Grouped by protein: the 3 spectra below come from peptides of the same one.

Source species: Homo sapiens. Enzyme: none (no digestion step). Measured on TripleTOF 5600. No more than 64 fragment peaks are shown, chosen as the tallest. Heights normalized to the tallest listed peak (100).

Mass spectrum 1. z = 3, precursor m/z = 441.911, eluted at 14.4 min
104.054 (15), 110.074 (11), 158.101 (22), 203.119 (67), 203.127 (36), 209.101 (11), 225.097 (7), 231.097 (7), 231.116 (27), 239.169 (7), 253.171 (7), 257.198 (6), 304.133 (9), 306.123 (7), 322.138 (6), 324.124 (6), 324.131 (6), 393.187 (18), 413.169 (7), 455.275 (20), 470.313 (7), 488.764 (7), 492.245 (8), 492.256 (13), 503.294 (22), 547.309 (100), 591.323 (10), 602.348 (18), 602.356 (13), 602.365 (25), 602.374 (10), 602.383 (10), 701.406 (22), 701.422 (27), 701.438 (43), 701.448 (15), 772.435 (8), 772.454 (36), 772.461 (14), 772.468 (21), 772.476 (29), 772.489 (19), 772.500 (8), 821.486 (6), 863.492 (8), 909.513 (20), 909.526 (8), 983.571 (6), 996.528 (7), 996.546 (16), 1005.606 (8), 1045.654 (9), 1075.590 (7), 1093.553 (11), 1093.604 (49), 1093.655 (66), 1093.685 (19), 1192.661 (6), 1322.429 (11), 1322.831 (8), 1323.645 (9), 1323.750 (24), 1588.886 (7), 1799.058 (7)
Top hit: MVPSHAVVARTVG (very high)
Ion assignments: 503.294 (y5), 602.365 (y6), 701.438 (y7), 772.468 (y8), 909.526 (y9), 455.275 (y9^2+), 996.546 (y10), 1093.604 (y11), 547.309 (y11^2+), 1192.661 (y12), 231.116 (b2), 1075.590 (y11-H2O), 203.119 (a2), 393.187 (int. PSHA), 492.256 (int. PSHAV), 591.323 (int. PSHAVV), 104.054 (imm(M)), 110.074 (imm(H))

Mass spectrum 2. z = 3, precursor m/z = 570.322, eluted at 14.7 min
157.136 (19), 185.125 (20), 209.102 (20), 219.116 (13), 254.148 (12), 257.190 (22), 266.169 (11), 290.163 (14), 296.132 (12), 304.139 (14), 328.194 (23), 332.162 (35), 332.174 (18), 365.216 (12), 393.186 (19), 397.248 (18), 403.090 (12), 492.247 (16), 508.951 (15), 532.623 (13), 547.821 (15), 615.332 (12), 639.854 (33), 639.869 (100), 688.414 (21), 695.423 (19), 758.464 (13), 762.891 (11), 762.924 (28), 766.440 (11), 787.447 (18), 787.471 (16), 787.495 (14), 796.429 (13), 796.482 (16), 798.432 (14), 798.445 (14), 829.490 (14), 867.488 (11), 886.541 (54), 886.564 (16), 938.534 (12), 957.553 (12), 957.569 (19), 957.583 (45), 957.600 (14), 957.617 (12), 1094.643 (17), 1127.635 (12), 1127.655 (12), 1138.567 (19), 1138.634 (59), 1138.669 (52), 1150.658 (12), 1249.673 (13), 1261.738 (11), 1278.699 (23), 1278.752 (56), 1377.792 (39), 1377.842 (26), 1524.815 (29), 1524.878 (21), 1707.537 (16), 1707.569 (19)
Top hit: LAM[Oxidation]VPSHAVVARTVGGK (very high)
Ion assignments: 688.414 (y7), 787.471 (y8), 886.541 (y9), 957.583 (y10), 1094.643 (y11), 547.821 (y11^2+), 1278.752 (y13), 639.869 (y13^2+), 1377.792 (y14), 1524.815 (y15), 762.924 (y15^2+), 798.432 (y16^2+), 532.623 (y16^3+), 185.125 (b2), 332.162 (b3), 766.440 (y16-CH4SO^2+), 957.553 (b10-CH4SO), 157.136 (a2), 296.132 (int. SHA), 393.186 (int. PSHA)

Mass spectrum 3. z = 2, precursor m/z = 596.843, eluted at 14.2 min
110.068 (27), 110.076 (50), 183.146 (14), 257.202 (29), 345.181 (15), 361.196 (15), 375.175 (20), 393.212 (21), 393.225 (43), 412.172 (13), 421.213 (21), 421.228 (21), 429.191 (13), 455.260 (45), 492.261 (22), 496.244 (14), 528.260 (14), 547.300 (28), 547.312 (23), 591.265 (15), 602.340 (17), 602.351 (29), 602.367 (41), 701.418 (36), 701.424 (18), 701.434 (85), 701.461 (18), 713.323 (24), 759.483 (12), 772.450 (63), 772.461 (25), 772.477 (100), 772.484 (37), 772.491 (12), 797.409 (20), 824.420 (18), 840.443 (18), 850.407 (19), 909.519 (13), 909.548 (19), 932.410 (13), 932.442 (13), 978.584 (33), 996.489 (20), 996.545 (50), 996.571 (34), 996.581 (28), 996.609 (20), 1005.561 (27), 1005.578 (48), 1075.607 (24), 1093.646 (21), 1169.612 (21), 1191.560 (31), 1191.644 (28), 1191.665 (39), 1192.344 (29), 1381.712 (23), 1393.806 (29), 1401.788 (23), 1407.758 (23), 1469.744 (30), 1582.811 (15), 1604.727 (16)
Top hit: VPSHAVVARTVG (very high)
Ion assignments: 602.367 (y6), 701.434 (y7), 772.461 (y8), 909.519 (y9), 455.260 (y9^2+), 996.571 (y10), 547.312 (y11^2+), 421.213 (b4), 492.261 (b5), 1075.607 (y11-H2O), 393.225 (a4)

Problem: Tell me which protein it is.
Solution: Serotransferrin (TF, Q29443, Bos taurus).

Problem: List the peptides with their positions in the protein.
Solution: LAMVPSHAVVARTVGGK (266-282), MVPSHAVVARTVG (268-280), VPSHAVVARTVG (269-280).

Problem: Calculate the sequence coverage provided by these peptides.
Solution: covered=17; length=704 residues; coverage=2%